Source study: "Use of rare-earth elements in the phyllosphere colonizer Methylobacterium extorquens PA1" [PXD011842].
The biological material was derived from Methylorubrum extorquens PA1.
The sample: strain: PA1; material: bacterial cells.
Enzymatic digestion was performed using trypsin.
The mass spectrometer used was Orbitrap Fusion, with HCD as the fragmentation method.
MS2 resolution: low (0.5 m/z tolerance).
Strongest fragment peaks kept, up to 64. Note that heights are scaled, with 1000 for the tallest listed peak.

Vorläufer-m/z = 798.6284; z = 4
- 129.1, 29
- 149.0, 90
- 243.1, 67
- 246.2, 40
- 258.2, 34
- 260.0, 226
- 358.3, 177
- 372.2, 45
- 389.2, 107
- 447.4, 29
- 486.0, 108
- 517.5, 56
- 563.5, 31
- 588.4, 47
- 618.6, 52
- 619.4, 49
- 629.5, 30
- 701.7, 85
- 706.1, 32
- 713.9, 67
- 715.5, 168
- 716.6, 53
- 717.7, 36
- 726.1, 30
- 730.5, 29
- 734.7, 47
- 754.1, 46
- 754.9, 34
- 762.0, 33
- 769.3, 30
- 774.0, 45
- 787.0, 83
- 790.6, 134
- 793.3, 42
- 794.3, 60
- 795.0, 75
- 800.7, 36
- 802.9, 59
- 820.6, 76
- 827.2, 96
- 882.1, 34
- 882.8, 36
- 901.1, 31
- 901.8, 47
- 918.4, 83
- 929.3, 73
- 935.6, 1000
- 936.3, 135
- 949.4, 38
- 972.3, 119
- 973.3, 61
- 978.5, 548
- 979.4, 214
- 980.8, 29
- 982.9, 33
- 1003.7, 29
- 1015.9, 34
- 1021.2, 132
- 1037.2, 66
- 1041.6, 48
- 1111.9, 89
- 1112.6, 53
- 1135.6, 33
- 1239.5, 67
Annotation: y27^3+ (935.6), y28^3+ (978.5), b2 (260.0), y7^2+ or b6^2+ (358.3), y7 (715.5), y29^3+ (1021.2), y10^2+ or b4 (486.0), b3 (389.2), b20^2+ (1111.9), b2-17 (243.1), y5 (517.5), y7 13C (716.6), y11 (1041.6), b3-17 (372.2), y2 (246.2)
Proposed peptide: MQEPNDAHGAFRPRPSDDEAPSAPTSIAAR (confidence 99%)
Elemental formula: C133H207N43O47S; Error: -0.2 ppm; Matched intensity: 51%; Bond coverage: 8 of 29; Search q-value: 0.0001